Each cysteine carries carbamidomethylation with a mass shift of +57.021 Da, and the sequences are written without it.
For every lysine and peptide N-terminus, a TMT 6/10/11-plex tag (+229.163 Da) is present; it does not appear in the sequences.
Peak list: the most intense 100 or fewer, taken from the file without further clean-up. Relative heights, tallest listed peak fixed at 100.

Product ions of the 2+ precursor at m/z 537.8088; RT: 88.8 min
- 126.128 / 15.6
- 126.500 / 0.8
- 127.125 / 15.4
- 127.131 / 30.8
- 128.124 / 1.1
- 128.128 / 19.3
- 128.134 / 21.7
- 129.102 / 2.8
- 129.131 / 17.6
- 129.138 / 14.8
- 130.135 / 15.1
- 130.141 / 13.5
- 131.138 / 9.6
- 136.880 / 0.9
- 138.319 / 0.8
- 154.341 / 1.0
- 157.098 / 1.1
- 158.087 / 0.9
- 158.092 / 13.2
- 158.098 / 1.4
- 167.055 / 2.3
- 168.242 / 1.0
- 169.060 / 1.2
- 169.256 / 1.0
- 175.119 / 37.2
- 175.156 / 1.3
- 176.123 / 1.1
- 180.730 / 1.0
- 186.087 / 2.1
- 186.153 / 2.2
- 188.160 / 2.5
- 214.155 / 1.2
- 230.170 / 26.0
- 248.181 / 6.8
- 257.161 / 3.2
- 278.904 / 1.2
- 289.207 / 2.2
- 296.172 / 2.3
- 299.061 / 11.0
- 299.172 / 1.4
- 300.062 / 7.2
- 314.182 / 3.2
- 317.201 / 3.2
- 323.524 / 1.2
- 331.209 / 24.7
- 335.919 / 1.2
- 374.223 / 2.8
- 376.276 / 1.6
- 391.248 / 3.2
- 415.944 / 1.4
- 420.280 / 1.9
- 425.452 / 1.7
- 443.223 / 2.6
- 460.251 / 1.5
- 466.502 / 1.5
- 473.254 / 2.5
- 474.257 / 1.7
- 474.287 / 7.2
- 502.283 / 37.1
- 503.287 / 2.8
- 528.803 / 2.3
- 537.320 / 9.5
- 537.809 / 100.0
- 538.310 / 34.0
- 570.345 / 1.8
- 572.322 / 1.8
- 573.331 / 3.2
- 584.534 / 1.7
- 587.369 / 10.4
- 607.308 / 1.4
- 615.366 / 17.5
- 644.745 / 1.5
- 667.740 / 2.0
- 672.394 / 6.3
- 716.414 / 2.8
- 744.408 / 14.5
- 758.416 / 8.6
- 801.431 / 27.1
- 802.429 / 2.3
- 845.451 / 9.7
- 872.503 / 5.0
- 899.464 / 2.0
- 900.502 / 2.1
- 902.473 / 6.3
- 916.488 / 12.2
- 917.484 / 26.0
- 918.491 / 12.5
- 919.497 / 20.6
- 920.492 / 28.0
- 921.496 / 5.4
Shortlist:
#1 SGQIEGVR (0.99)
Modifications: only the fixed ones; Chemical formula: C42[13C]4H80N13[15N]O15; Precursor mass error: -0.2 ppm; Cleavages seen: 7 of 7; Precursor neutral mass: 1073.603 Da; Stretches of unproven order: none
Peak assignments:
reporter 126.13
reporter 127.13
reporter 127.13
reporter 128.12
reporter 128.13
reporter 128.13
internal GV-CO 129.10
reporter 129.13
reporter 129.14
reporter 130.14
reporter 130.14
reporter 131.14
internal GV 157.10
y1-NH3 158.09
y1 175.12
y1 M+1 176.12
internal GQ 186.09
cleaved tag 230.17
y2-NH3 257.16
a1 289.21
internal GQI 299.17
y3-NH3 314.18
b1 317.20
y3 331.21
b2 374.22
y4-NH3 443.22
y4 460.25
a3 474.29
b3 502.28
b3 M+1 503.29
precursor-H2O^2 528.80
precursor^2 537.81
precursor^2 M+1 538.31
y5 573.33
a4 587.37
b4 615.37
a5 716.41
b5 744.41
y7 758.42
b6 801.43
b6 M+1 802.43
a7 872.50
b7 900.50

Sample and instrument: Origin (species): Homo sapiens. Sample conditions: material: lung tissue; clinical group: never-smoker lung adenocarcinoma without EGFR or ALK alteration; extract: tryptic peptides, high-pH reversed-phase fraction, global proteome; fraction: 22. Proteolytic enzyme: trypsin. Fragmentation by HCD; spectra measured on Q Exactive.